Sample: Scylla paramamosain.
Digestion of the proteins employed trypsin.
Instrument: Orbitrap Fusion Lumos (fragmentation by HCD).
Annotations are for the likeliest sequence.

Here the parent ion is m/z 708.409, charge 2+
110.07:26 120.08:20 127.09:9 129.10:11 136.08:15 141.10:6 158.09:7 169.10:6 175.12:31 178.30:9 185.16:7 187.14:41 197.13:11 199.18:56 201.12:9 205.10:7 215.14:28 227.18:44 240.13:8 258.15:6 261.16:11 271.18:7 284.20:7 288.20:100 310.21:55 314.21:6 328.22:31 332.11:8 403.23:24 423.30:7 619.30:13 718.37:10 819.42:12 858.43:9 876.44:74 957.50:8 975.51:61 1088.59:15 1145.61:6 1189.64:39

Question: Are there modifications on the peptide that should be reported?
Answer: No, none.

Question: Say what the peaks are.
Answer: 175.12 y1+ +R; 288.20 y2+ +L; 403.23 y3+ +D; 619.30 y5+ +TD; 718.37 y6+ +V; 819.42 y7+ +T; 876.44 y8+ +G; 975.51 y9+ +V; 1088.59 y10+ +I; 1189.64 y11+ +T; 227.18 b2+ +II; 328.22 b3+ +T; 158.09 y1-NH3+; 271.18 y2-NH3+; 858.43 y8-H2O+; 957.50 y9-H2O+; 310.21 b3-H2O+; 423.30 b4-H2O+; 199.18 a2+; 187.14 internal IT-CO; 197.13 internal IT-H2O; 201.12 internal TV; 215.14 internal IT; 240.13 internal VGT-H2O; 258.15 internal VGT; 314.21 internal TIV; 332.11 internal TDD

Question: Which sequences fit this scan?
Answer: IITIVGTVTDDLR
Confidence: 0.99

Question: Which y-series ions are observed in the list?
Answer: y1, y2, y3, y5, y6, y7, y8, y9, y10 and y11.

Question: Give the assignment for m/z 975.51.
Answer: m/z 975.51 is labelled y9+, which refers to the last 9 residues (VGTVTDDLR), charge 1+.